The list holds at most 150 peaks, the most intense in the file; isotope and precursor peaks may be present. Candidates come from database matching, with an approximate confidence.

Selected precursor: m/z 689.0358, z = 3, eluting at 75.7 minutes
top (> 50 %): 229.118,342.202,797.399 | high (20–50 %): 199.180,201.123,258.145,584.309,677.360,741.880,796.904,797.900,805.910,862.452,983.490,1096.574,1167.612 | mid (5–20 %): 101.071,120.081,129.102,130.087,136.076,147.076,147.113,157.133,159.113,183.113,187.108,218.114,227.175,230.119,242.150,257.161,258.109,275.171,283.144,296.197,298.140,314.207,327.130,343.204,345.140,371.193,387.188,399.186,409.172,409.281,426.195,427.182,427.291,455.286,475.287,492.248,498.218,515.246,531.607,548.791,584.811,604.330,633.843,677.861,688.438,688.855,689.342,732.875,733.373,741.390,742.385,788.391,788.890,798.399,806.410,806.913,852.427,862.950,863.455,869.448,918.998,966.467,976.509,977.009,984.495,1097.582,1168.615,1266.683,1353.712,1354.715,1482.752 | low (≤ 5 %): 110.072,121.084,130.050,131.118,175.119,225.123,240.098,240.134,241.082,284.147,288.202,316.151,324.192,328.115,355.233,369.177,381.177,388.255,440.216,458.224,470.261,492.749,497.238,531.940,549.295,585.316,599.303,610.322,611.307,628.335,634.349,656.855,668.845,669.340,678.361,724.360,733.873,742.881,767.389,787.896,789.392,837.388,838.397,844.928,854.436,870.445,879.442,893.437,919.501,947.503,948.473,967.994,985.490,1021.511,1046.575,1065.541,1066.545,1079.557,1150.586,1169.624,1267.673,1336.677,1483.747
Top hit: IDLIQESVAINQHESIQK
Assignment confidence: confident
Modifications: none
Molecular formula: C89H149N25O31
Theoretical neutral mass: 2064.0851 Da
Error: +0.2 ppm
Cleavages seen: 17 of 17
Measured neutral mass: 2064.086 Da
Stretches of unproven order: none
Identified fragments:
101.071: imm(Q)
110.072: imm(H)
129.102: y1-H2O
130.087: y1-NH3
147.113: y1
159.113: internal SV-CO
187.108: internal SV
199.180: internal LI-CO
201.123: a2
227.175: internal LI
229.118: b2
240.098: internal QE-H2O
242.150: internal IQ
257.161: y2-H2O
258.109: internal QE
258.145: y2-NH3
275.171: y2
298.140: internal ESV-H2O
314.207: a3
316.151: internal ESV
324.192: b3-H2O
327.130: internal QES-H2O
342.202: b3
343.204: b3+i
345.140: internal QES
355.233: internal LIQ
371.193: internal IQE
387.188: internal ESVA
388.255: y3
427.291: a4
455.286: b4
458.224: internal IQES
470.261: internal DLIQ
475.287: y4
492.248: y8^2
492.749: y8^2+i
548.791: y9^2
549.295: y9^2+i
584.309: y10^2
584.811: y10^2+i
585.316: y10^2+2i
604.330: y5
633.843: y11^2
634.349: y11^2+i
668.845: y12-NH3^2
669.340: y12-NH3^2+i
677.360: y12^2
677.861: y12^2+i
678.361: y12^2+2i
724.360: y6-NH3
732.875: y13-H2O^2
733.373: y13-H2O^2+i
733.873: y13-H2O^2+2i
741.390: y6
741.880: y13^2
742.385: y13^2+i
742.881: y13^2+2i
796.904: y14-H2O^2
797.399: y14-NH3^2
797.900: y14-NH3^2+i
798.399: y14-NH3^2+2i
805.910: y14^2
806.410: y14^2+i
806.913: y14^2+2i
852.427: y7-NH3
862.452: y15^2
862.950: y15^2+i
863.455: y15^2+2i
869.448: y7
870.445: y7+i
918.998: y16^2
919.501: y16^2+i
966.467: y8-NH3
967.994: y17-NH3^2
976.509: y17^2
977.009: y17^2+i
983.490: y8
984.495: y8+i
1079.557: y9-NH3
1096.574: y9
1097.582: y9+i
1150.586: y10-NH3
1167.612: y10
1168.615: y10+i
1169.624: y10+2i
1266.683: y11
1336.677: y12-NH3
1353.712: y12
1354.715: y12+i
1482.752: y13
1483.747: y13+i

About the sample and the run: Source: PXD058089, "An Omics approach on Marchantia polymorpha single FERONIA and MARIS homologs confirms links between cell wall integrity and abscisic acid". This one is from Marchantia polymorpha. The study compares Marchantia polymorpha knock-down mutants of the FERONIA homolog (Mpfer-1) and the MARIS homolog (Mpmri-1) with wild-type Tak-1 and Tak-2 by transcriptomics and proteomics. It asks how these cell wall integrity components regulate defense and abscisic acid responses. Experimental condition: run type: fraction series; material: thallus with rhizoids; pooled conditions: Tak-1, Tak-2, Mpfer-1, Mpmri-1; extract: strong cation exchange fractionation; fraction: SCX fraction 8. Digest: trypsin. Fragmentation was carried out by HCD, with Q Exactive Plus as the instrument.